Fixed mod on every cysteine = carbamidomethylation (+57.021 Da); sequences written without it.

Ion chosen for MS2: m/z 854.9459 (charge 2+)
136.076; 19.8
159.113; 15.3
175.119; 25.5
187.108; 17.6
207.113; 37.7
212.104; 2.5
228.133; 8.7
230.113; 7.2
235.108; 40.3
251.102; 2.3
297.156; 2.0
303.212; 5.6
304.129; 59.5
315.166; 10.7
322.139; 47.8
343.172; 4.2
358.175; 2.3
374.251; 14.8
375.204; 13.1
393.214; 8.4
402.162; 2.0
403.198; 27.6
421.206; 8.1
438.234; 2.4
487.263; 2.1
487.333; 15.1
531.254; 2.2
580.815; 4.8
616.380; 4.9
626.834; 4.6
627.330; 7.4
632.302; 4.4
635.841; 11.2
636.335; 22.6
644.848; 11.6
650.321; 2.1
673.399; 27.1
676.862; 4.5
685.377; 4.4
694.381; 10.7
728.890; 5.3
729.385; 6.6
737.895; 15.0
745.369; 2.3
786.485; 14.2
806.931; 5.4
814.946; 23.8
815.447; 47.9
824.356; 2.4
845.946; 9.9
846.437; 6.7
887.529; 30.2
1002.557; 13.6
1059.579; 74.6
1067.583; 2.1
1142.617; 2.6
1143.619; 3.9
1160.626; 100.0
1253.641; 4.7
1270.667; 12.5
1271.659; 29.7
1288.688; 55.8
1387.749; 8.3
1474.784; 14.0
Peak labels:
1160.626  y11
1059.579  y10
304.129  b3-18
1288.688  y12
322.139  b3
235.108  b2
207.113  a2
887.529  y8
1271.659  y12-17
403.198  b4-18
673.399  y6
175.119  y1
636.335  y12-17(2+)
136.076  immonium Y
187.108  int SV
159.113  int SV-28
487.333  y4
737.895  y14(2+)
374.251  y3
786.485  y7
1474.784  y14
1002.557  y9
1270.667  y12-18
644.848  y12(2+)
635.841  y12-18(2+)
694.381  y13(2+)
315.166  int SVQ
845.946  precursor-18(2+)
228.133  int VQ
393.214  a4
1387.749  y13
421.206  b4
230.113  int QT
846.437  precursor-17(2+)
729.385  y14-17(2+)
303.212  y2
728.890  y14-18(2+)
616.380  y5
580.815  y11(2+)
685.377  y13-18(2+)
632.302  b6-18
1142.617  y11-18
212.104  int QT-18
251.102  int YS
531.254  b5-18
650.321  b6
297.156  int SVQ-18
402.162  int QTGD
Peptide candidates:
  AYSVQTGDTLGEIAKR [99%]
Modified residues: none
Precursor error: -1.1 ppm
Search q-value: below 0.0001
From protein: Cell division protein DipM (dipM, A0A0H3C9Q9)

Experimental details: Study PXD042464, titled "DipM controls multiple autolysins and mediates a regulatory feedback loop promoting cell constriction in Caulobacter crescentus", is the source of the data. This sample is of Caulobacter vibrioides origin. The sample: strain: NA1000 derivative; material: cells; extract: anti-FLAG co-immunoprecipitation after formaldehyde crosslinking. Proteolysis was carried out with trypsin. MS instrument: Q Exactive Plus | fragmentation: HCD.